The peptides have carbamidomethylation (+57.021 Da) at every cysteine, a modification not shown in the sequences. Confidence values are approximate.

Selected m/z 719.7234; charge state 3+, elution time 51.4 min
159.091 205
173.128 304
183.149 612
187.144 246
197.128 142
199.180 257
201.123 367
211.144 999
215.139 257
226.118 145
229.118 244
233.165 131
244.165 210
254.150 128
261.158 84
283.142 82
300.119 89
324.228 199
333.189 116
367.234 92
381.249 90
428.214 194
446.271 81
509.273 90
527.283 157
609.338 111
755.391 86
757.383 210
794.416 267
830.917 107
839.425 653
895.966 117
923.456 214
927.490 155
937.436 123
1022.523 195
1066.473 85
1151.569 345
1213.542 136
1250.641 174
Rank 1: GVPLIPSDKVEVEGQYLTGR
Match confidence: 50%
Competing matches: GVPIIPSDKVEVEGQYLTGR 50%
Measured neutral mass: 2156.148 Da
Fragment ions under the best match:
m/z 254.150: b3
m/z 300.119: PSD internal
m/z 324.228: PLI internal
m/z 333.189: y3
m/z 367.234: b4
m/z 428.214: PSDK internal
m/z 446.271: y4
m/z 527.283: PSDKV internal
m/z 609.338: y5
m/z 794.416: y7
m/z 830.917: y15-NH3^2
m/z 839.425: y15^2
m/z 895.966: y16^2
m/z 923.456: y8
m/z 1022.523: y9
m/z 1151.569: y10
m/z 1250.641: y11

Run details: Digestion was done with trypsin. Run on Q Exactive HF.